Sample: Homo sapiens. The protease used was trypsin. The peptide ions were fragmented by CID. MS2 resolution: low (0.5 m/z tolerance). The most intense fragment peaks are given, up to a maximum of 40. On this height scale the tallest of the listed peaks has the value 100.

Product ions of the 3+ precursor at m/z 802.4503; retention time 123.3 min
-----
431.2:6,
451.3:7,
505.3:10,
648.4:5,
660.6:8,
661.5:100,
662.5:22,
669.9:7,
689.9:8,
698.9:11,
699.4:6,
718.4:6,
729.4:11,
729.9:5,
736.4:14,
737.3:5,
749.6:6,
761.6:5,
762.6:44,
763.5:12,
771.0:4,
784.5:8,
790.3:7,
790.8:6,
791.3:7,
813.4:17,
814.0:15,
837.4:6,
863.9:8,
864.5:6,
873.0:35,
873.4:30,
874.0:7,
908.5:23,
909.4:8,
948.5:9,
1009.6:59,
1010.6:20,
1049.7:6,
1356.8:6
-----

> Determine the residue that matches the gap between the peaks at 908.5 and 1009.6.
That is a gap of 101.1, so it matches threonine (T) (residue mass 101.0).

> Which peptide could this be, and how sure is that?
(+304.21)-SANAFLTPSYTWTPLK(+304.21) - secure, 99%

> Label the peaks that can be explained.
451.3 y1+ | 661.5 y3+ | 762.6 y4+ | 948.5 y5+ | 1049.7 y6+ | 698.9 y9++ | 749.6 y10++ | 648.4 b4+ | 908.5 b6+ | 1009.6 b7+ | 505.3 b7++ | 1356.8 b10+ | 729.4 b11++ | 873.0 b13++ | 689.9 y9-H2O++ | 669.9 b10-H2O++ | 813.4 b12-H2O++ | 863.9 b13-H2O++ | 662.5 y3+ M+1 | 763.5 y4+ M+1 | 909.4 b6+ M+1 | 1010.6 b7+ M+1